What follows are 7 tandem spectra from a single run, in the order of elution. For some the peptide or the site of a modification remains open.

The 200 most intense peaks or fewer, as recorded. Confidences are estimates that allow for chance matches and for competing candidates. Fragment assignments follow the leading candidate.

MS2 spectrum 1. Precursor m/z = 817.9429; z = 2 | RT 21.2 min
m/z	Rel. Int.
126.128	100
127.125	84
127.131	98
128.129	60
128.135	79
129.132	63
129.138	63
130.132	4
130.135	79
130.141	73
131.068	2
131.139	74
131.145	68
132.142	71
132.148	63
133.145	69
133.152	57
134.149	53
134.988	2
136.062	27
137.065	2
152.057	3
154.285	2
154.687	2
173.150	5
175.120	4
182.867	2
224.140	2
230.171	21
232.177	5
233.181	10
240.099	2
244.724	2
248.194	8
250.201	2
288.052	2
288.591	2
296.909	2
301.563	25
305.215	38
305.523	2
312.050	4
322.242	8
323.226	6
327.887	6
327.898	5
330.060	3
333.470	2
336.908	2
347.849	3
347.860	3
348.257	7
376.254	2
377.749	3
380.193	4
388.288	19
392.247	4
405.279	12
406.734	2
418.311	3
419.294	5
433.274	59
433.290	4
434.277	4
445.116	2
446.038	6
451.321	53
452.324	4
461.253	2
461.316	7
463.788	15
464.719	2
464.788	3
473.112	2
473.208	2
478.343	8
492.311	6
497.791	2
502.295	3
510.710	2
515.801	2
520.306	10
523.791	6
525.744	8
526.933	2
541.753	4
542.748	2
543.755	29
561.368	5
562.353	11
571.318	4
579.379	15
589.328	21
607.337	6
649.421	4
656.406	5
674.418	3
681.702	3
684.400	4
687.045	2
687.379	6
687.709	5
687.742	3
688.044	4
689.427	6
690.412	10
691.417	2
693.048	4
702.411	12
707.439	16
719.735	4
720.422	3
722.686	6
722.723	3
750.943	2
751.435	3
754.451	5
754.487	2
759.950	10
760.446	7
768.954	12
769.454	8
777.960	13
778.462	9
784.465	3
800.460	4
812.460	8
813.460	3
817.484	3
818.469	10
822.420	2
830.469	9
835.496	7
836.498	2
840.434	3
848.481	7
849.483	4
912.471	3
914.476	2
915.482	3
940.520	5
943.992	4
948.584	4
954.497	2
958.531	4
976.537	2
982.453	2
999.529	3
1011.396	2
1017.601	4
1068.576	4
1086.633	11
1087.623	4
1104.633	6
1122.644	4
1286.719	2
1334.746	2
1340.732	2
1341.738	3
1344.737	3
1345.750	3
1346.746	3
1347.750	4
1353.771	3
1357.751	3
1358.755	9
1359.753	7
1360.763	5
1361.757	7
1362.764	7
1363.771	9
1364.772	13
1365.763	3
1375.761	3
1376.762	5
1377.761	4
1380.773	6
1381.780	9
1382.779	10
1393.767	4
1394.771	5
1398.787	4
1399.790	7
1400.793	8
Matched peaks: 451.321 is y1 +K[TMTpro] | 579.379 is y2 +Q | 707.439 is y3 +Q | 835.496 is y4 +Q | 948.584 is y5 +L | 433.274 is b1 +[TMTpro]-Q | 520.306 is b2 +S | 561.368 is y2-H2O | 562.353 is y2-NH3 | 689.427 is y3-H2O | 690.412 is y3-NH3 | 817.484 is y4-H2O | 1017.601 is y6-H3PO4 | 1104.633 is y7-H3PO4 | 502.295 is b2-H2O | 589.328 is b3-H3PO4 | 702.411 is b4-H3PO4 | 830.469 is b5-H3PO4 | 958.531 is b6-H3PO4 | 405.279 is a1 | 492.311 is a2 | 768.954 is prec-H3PO4 2+ | 305.215 is cleaved tag | 126.128 is tag reporter | 127.125 is tag reporter | 127.131 is tag reporter | 128.129 is tag reporter | 128.135 is tag reporter | 129.132 is tag reporter | 129.138 is tag reporter | 130.132 is tag reporter | 130.135 is tag reporter | 130.141 is tag reporter | 131.139 is tag reporter | 131.145 is tag reporter | 132.142 is tag reporter | 132.148 is tag reporter | 133.145 is tag reporter | 133.152 is tag reporter | 134.149 is tag reporter | 434.277 is b1 13C | 452.324 is y1 13C | 691.417 is y3-NH3 13C | 769.454 is prec-H3PO4 2+ 13C | 836.498 is y4 13C
Interpretation: [TMTpro]-QSS[Phospho]LQQQK[TMTpro]
Confidence: high
From protein: Nesprin-1 (Syne1, Q6ZWR6)
Residues: 6237-6244
Protein's organism: Mus musculus

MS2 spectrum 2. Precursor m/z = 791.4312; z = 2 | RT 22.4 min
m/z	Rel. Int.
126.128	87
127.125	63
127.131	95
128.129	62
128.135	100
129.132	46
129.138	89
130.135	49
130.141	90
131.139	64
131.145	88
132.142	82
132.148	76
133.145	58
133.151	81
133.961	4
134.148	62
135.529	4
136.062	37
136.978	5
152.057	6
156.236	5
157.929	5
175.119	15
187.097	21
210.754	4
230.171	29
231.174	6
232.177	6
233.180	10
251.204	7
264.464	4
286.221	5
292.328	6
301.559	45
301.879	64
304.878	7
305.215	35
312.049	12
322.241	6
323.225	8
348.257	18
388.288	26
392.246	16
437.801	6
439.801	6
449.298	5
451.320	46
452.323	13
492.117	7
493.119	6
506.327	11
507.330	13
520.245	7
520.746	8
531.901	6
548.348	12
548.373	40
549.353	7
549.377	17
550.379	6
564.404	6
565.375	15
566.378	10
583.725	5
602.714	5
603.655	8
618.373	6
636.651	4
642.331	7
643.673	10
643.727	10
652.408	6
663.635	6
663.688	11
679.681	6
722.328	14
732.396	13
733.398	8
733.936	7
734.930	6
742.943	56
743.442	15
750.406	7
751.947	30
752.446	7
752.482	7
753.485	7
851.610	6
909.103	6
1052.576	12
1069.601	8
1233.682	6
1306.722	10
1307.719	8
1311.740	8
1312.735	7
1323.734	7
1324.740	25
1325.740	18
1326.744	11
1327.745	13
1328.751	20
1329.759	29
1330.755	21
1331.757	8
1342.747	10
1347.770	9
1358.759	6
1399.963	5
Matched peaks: 451.320 is y1 +K[TMTpro] | 564.404 is y2 +L | 752.482 is y4 +TS | 392.246 is b1 +[TMTpro]-S | 548.348 is b2 +R | 732.396 is b4-H3PO4 | 305.215 is cleaved tag | 126.128 is tag reporter | 127.125 is tag reporter | 127.131 is tag reporter | 128.129 is tag reporter | 128.135 is tag reporter | 129.132 is tag reporter | 129.138 is tag reporter | 130.135 is tag reporter | 130.141 is tag reporter | 131.139 is tag reporter | 131.145 is tag reporter | 132.142 is tag reporter | 132.148 is tag reporter | 133.145 is tag reporter | 133.151 is tag reporter | 134.148 is tag reporter | 452.323 is y1 13C | 549.353 is b2 13C | 733.398 is b4-H3PO4 13C
Interpretation: [TMTpro]-SRS[Phospho]DTSLK[TMTpro]
Confidence: low
Other possibilities: [TMTpro]-SRSDT[Phospho]SLK[TMTpro], very low; [TMTpro]-SRSDTS[Phospho]LK[TMTpro], very low
Same sequence; the site is what is uncertain.
From protein: Fatty acid synthase (Fasn, P19096)
Residues: 2199-2206
Protein's organism: Mus musculus

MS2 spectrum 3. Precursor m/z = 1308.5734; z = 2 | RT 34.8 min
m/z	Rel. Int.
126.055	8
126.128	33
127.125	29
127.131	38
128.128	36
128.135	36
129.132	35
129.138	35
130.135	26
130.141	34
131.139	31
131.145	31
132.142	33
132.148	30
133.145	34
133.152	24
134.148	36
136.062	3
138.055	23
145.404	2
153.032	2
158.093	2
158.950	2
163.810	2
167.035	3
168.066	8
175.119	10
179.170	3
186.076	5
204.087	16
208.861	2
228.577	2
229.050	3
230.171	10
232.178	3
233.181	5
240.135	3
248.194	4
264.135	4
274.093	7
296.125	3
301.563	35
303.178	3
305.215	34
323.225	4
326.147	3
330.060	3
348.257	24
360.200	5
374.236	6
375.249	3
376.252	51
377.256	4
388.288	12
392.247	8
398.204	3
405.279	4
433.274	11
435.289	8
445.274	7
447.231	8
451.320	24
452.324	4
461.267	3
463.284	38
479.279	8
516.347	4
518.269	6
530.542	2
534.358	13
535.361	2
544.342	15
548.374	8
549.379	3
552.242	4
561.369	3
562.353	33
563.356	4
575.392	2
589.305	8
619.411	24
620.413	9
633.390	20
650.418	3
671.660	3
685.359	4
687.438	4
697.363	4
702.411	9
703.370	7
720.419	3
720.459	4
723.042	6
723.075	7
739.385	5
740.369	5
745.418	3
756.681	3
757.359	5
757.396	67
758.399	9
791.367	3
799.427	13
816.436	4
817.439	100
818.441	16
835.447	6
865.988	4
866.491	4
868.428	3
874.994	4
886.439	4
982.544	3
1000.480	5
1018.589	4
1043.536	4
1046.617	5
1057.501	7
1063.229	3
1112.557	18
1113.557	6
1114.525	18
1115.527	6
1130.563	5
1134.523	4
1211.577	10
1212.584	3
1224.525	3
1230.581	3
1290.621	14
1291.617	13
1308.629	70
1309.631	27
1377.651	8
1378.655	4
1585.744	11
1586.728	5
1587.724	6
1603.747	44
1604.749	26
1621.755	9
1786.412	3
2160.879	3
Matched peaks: 175.119 is y1 +R | 303.178 is y2 +Q | 360.200 is y3 +G | 447.231 is y4 +S | 518.269 is y5 +A | 589.305 is y6 +A | 757.396 is y8 +PA | 886.439 is y9 +E | 1000.480 is y10 +N | 1057.501 is y11 +G | 1114.525 is y12 +G | 1211.577 is y13 +P | 376.252 is b1 +[TMTpro]-A | 463.284 is b2 +S | 562.353 is b3 +V | 633.390 is b4 +A | 158.093 is y1-NH3 | 739.385 is y8-H2O | 740.369 is y8-NH3 | 868.428 is y9-H2O | 1290.621 is y14-H2O | 1377.651 is y15-H3PO4 | 1603.747 is y17-H3PO4 | 445.274 is b2-H2O | 544.342 is b3-H2O | 702.411 is b5-H3PO4 | 817.439 is b6-H3PO4 | 1043.536 is b8-H3PO4 | 348.257 is a1 | 435.289 is a2 | 534.358 is a3 | 240.135 is PAA internal | 326.147 is PGGN internal | 398.204 is PAAAS internal | 552.242 is PPGGNE internal | 305.215 is cleaved tag | 126.128 is tag reporter | 127.125 is tag reporter | 127.131 is tag reporter | 128.128 is tag reporter | 128.135 is tag reporter | 129.132 is tag reporter | 129.138 is tag reporter | 130.135 is tag reporter | 130.141 is tag reporter | 131.139 is tag reporter | 131.145 is tag reporter | 132.142 is tag reporter | 132.148 is tag reporter | 133.145 is tag reporter | 133.152 is tag reporter | 134.148 is tag reporter | 377.256 is b1 13C | 535.361 is a3 13C | 563.356 is b3 13C | 758.399 is y8 13C | 818.441 is b6-H3PO4 13C | 1115.527 is y12 13C | 1212.584 is y13 13C | 1291.617 is y14-H2O 13C | 1378.655 is y15-H3PO4 13C | 1604.749 is y17-H3PO4 13C
Interpretation: [TMTpro]-ASVAS[Phospho]DPES[Phospho]PPGGNEPAAASGQR
Confidence: high
From protein: mRNA cap guanine-N(7) methyltransferase (Rnmt, Q9D0L8)
Residues: 7-29
Protein's organism: Mus musculus

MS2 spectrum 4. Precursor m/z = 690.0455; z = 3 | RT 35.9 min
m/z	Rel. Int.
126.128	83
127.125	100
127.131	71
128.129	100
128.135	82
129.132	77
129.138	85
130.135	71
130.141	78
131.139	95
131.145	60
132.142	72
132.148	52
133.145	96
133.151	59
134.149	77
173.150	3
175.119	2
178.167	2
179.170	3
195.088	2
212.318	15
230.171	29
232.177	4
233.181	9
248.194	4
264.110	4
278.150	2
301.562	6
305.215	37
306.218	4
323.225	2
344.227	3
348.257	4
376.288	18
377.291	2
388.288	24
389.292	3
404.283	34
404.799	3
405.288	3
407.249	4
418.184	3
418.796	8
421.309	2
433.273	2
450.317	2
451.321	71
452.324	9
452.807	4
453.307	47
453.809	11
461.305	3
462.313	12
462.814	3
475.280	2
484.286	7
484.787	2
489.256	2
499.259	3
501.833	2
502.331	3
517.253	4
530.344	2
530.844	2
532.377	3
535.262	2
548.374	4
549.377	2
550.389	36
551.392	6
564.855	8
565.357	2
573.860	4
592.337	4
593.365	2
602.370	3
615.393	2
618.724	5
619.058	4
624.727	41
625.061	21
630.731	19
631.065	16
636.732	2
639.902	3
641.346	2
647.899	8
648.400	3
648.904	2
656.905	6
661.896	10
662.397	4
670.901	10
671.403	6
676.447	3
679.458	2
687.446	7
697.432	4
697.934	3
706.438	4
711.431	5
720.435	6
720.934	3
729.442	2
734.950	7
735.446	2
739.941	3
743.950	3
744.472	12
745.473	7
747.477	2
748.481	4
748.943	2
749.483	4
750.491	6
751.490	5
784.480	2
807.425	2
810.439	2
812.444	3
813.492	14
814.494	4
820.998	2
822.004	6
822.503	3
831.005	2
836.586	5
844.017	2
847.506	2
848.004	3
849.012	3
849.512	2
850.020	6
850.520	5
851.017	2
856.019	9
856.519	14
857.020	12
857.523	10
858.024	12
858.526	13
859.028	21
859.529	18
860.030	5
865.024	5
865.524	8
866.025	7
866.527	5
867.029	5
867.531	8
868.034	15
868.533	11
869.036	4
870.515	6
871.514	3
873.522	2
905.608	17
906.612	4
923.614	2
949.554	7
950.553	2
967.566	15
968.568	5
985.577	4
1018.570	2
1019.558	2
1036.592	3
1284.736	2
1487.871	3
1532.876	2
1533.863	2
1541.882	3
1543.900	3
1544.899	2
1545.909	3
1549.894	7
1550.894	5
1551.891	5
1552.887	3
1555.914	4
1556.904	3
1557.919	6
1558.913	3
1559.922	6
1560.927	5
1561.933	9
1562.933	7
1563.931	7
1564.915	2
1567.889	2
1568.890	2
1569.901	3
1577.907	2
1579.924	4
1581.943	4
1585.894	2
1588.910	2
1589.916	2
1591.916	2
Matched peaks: 451.321 is y1 +K[TMTpro] | 550.389 is y2 +V | 687.446 is y3 +H | 344.227 is y3 2+ | 744.472 is y4 +G | 404.283 is b1 +[TMTpro]-V | 836.586 is b2 +K[TMTpro] | 418.796 is b2 2+ | 532.377 is y2-H2O | 813.492 is y5-H3PO4 | 407.249 is y5-H3PO4 2+ | 870.515 is y6-H3PO4 | 967.566 is y7-H3PO4 | 484.286 is y7-H3PO4 2+ | 905.608 is b3-H3PO4 | 985.577 is b3-H2O | 453.307 is b3-H3PO4 2+ | 501.833 is b4-H3PO4 2+ | 530.344 is b5-H3PO4 2+ | 376.288 is a1 | 305.215 is cleaved tag | 126.128 is tag reporter | 127.125 is tag reporter | 127.131 is tag reporter | 128.129 is tag reporter | 128.135 is tag reporter | 129.132 is tag reporter | 129.138 is tag reporter | 130.135 is tag reporter | 130.141 is tag reporter | 131.139 is tag reporter | 131.145 is tag reporter | 132.142 is tag reporter | 132.148 is tag reporter | 133.145 is tag reporter | 133.151 is tag reporter | 134.149 is tag reporter | 306.218 is cleaved tag 13C | 377.291 is a1 13C | 405.288 is b1 13C | 452.324 is y1 13C | 453.809 is b3-H3PO4 2+ 13C | 484.787 is y7-H3PO4 2+ 13C | 530.844 is b5-H3PO4 2+ 13C | 551.392 is y2 13C | 745.473 is y4 13C | 814.494 is y5-H3PO4 13C | 871.514 is y6-H3PO4 13C | 906.612 is b3-H3PO4 13C | 968.568 is y7-H3PO4 13C
Interpretation: [TMTpro]-VK[TMTpro]S[Phospho]PGS[Phospho]GHVK[TMTpro]
Confidence: high

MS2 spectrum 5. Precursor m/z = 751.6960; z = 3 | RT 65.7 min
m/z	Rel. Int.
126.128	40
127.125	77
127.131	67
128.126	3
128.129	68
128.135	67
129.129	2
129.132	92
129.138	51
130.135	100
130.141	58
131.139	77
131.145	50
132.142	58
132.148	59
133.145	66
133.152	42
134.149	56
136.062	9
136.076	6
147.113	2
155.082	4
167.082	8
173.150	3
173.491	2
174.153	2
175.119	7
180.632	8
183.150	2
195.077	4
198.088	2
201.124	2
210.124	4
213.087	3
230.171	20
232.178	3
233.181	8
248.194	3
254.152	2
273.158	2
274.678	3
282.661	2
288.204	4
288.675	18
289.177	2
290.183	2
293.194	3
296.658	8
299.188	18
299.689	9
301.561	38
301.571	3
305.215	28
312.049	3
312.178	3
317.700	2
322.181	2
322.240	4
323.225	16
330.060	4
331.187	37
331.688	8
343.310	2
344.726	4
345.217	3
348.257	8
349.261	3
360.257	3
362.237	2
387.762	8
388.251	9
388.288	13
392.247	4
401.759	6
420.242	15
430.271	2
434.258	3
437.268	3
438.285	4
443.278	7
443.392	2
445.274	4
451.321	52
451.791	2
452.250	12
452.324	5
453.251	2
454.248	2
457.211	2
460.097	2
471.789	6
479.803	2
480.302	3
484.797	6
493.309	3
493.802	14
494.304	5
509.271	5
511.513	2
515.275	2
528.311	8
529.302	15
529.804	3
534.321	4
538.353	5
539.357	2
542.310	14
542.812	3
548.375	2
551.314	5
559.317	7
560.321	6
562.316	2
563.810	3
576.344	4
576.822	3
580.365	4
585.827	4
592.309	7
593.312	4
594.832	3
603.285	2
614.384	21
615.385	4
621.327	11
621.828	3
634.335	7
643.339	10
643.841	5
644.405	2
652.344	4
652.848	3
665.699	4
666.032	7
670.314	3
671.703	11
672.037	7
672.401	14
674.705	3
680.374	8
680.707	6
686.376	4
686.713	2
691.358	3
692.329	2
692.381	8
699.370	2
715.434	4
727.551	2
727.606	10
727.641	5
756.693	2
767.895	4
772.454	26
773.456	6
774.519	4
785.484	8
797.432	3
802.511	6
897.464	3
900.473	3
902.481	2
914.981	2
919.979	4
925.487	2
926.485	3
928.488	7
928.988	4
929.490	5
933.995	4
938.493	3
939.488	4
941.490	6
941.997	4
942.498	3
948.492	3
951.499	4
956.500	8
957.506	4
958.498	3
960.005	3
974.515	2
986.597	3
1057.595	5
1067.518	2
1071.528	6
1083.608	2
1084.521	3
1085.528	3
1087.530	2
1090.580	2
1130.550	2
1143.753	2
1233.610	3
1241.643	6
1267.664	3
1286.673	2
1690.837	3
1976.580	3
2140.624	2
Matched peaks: 451.321 is y1 +K[TMTpro] | 614.384 is y2 +Y | 715.434 is y3 +T | 772.454 is y4 +G | 420.242 is b1 +[TMTpro]-D | 576.344 is b2 +R | 288.675 is b2 2+ | 345.217 is b3 2+ +L | 802.511 is b4 +I | 401.759 is b4 2+ | 956.500 is y6-H3PO4 | 1071.528 is y7-H3PO4 | 559.317 is b2-NH3 | 672.401 is b3-NH3 | 785.484 is b4-NH3 | 443.278 is b5-H3PO4 2+ | 986.597 is b6-H3PO4 | 493.802 is b6-H3PO4 2+ | 551.314 is b7-H3PO4 2+ | 692.329 is b9-H3PO4 2+ | 392.247 is a1 | 774.519 is a4 | 136.076 is imm. Y | 305.215 is cleaved tag | 126.128 is tag reporter | 127.125 is tag reporter | 127.131 is tag reporter | 128.126 is tag reporter | 128.129 is tag reporter | 128.135 is tag reporter | 129.129 is tag reporter | 129.132 is tag reporter | 129.138 is tag reporter | 130.135 is tag reporter | 130.141 is tag reporter | 131.139 is tag reporter | 131.145 is tag reporter | 132.142 is tag reporter | 132.148 is tag reporter | 133.145 is tag reporter | 133.152 is tag reporter | 134.149 is tag reporter | 289.177 is b2 2+ 13C | 452.324 is y1 13C | 494.304 is b6-H3PO4 2+ 13C | 615.385 is y2 13C | 773.456 is y4 13C | 957.506 is y6-H3PO4 13C
Interpretation: [TMTpro]-DRLIT[Phospho]TDS[Phospho]DGTYK[TMTpro]
Confidence: fairly high
Other possibilities: [TMTpro]-DRLIT[Phospho]TDSDGT[Phospho]YK[TMTpro], very low
Same sequence; the site is what is uncertain.

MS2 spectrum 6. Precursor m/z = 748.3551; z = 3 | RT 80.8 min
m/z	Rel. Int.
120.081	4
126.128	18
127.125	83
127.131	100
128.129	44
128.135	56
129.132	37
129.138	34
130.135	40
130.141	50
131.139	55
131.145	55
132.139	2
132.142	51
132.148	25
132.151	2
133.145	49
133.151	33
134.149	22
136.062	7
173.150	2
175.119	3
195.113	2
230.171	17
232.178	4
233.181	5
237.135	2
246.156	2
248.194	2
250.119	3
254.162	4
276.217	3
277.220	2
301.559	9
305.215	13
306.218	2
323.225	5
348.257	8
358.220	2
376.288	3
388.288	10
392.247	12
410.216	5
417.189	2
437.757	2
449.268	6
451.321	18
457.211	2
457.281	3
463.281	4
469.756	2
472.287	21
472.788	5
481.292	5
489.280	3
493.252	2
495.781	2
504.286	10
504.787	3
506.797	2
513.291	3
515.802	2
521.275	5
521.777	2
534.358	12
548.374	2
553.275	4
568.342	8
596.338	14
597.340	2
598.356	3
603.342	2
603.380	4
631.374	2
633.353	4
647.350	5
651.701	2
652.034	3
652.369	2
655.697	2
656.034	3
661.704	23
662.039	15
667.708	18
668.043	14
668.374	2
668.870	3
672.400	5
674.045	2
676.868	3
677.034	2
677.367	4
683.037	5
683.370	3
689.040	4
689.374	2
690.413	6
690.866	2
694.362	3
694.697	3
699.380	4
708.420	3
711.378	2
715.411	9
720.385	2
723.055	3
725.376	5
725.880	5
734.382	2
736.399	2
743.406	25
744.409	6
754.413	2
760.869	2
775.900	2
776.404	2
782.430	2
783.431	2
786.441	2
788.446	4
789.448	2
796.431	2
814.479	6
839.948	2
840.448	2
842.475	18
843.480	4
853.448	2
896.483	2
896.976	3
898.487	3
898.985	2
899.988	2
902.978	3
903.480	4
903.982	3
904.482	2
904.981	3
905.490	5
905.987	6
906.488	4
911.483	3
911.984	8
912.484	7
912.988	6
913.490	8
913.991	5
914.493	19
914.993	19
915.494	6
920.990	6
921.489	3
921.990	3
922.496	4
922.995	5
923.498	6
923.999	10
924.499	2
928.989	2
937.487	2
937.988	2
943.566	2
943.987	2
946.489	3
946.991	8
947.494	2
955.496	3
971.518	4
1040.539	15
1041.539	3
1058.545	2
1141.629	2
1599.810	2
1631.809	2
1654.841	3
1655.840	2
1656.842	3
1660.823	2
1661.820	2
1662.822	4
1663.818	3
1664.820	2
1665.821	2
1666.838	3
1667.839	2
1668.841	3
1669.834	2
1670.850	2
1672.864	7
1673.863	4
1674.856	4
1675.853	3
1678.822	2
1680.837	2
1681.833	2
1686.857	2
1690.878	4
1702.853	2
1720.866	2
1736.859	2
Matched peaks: 451.321 is y1 +K[TMTpro] | 598.356 is y2 +M[Oxidation] | 553.275 is y6 2+ | 392.247 is b1 +[TMTpro]-S | 449.268 is b2 +G | 596.338 is b3 +F | 743.406 is b4 +F | 842.475 is b5 +V | 971.518 is b6 +E | 534.358 is y2-CH4SO | 754.413 is y4-H3PO4 | 1041.539 is y6-CH4SO | 504.286 is y6-H3PO4 2+ | 521.275 is y6-CH4SO 2+ | 1040.539 is b7-H3PO4 | 647.350 is b9-H3PO4 2+ | 690.866 is b10-H3PO4 2+ | 568.342 is a3 | 715.411 is a4 | 814.479 is a5 | 120.081 is imm. F | 305.215 is cleaved tag | 126.128 is tag reporter | 127.125 is tag reporter | 127.131 is tag reporter | 128.129 is tag reporter | 128.135 is tag reporter | 129.132 is tag reporter | 129.138 is tag reporter | 130.135 is tag reporter | 130.141 is tag reporter | 131.139 is tag reporter | 131.145 is tag reporter | 132.139 is tag reporter | 132.142 is tag reporter | 132.148 is tag reporter | 132.151 is tag reporter | 133.145 is tag reporter | 133.151 is tag reporter | 134.149 is tag reporter | 306.218 is cleaved tag 13C | 504.787 is y6-H3PO4 2+ 13C | 521.777 is y6-CH4SO 2+ 13C | 597.340 is b3 13C | 744.409 is b4 13C | 843.480 is b5 13C
Interpretation: [TMTpro]-SGFFVES[Phospho]PRSS[Phospho]M[Oxidation]K[TMTpro]
Confidence: low
Other possibilities: [TMTpro]-SGFFVES[Phospho]PRS[Phospho]SM[Oxidation]K[TMTpro], low
Same sequence; the site is what is uncertain.
From protein: Potassium voltage-gated channel subfamily B member 1 (Kcnb1, Q03717)
Residues: 649-661
Protein's organism: Mus musculus

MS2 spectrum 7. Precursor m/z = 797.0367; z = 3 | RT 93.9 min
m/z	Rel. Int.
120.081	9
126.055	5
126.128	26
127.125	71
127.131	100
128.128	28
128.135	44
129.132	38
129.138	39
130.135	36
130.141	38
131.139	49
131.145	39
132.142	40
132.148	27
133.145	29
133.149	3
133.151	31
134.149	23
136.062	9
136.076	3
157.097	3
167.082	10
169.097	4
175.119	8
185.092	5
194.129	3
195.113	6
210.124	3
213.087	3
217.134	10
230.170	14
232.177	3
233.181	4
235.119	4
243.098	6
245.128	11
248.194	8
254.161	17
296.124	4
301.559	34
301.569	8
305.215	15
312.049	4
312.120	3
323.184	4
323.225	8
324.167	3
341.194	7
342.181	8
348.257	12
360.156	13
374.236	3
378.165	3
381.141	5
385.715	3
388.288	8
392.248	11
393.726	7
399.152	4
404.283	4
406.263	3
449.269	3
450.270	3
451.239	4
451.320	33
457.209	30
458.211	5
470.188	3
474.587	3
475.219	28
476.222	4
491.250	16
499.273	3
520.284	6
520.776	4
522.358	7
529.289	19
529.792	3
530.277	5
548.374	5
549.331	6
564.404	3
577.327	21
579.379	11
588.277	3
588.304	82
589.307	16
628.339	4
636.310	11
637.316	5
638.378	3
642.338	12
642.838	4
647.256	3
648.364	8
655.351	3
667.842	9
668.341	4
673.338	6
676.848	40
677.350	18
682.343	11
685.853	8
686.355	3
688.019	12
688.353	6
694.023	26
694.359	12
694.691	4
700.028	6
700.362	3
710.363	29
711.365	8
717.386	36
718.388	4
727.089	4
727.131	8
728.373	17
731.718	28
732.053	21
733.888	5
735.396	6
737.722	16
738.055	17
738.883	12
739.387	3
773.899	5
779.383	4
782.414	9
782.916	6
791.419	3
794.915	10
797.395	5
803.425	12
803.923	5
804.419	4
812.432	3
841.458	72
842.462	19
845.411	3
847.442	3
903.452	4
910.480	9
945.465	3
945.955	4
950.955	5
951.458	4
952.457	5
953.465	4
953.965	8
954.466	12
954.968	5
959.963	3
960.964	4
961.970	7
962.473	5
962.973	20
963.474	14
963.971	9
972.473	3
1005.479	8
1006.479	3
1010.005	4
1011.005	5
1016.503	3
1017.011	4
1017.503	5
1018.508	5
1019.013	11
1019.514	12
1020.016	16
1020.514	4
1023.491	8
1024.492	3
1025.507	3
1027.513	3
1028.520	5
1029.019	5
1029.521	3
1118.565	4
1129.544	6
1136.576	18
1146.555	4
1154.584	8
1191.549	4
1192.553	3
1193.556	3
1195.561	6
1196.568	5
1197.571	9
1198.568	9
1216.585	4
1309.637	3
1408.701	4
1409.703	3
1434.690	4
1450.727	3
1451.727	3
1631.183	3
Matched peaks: 491.250 is y4 | 588.304 is y5 +P | 841.458 is y7 +PR | 392.248 is b1 +[TMTpro]-S | 449.269 is b2 +G | 577.327 is b3 +Q | 648.364 is b4 +A | 910.480 is y8-H3PO4 | 1136.576 is y10-H3PO4 | 738.883 is y13-H3PO4 2+ | 717.386 is b5-H3PO4 | 529.289 is b8-H3PO4 2+ | 642.338 is b10-H3PO4 2+ | 549.331 is a3 | 323.184 is PSR-H2O internal | 341.194 is PSR internal | 342.181 is PPF internal | 360.156 is PFD internal | 457.209 is PPFD internal | 647.256 is PES[Phospho]PR internal | 710.363 is PRPPFD internal | 120.081 is imm. F | 305.215 is cleaved tag | 126.128 is tag reporter | 127.125 is tag reporter | 127.131 is tag reporter | 128.128 is tag reporter | 128.135 is tag reporter | 129.132 is tag reporter | 129.138 is tag reporter | 130.135 is tag reporter | 130.141 is tag reporter | 131.139 is tag reporter | 131.145 is tag reporter | 132.142 is tag reporter | 132.148 is tag reporter | 133.145 is tag reporter | 133.149 is tag reporter | 133.151 is tag reporter | 134.149 is tag reporter | 458.211 is PPFD internal 13C | 529.792 is b8-H3PO4 2+ 13C | 589.307 is y5 13C | 642.838 is b10-H3PO4 2+ 13C | 711.365 is PRPPFD internal 13C | 718.388 is b5-H3PO4 13C | 739.387 is y13-H3PO4 2+ 13C | 842.462 is y7 13C
Interpretation: [TMTpro]-SGQAS[Phospho]PSRPES[Phospho]PRPPFDL
Confidence: fairly high
Other possibilities: [TMTpro]-SGQASPS[Phospho]RPES[Phospho]PRPPFDL, very low
Same sequence; the site is what is uncertain.

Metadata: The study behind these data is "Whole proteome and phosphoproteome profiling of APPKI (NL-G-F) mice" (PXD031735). The biological source of the sample is Mus musculus. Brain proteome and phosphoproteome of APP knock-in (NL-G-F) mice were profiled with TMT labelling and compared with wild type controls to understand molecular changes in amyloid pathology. Conditions of this sample: material: brain. Protein digestion was performed with trypsin. Spectra from Q Exactive HF, fragmentation method HCD.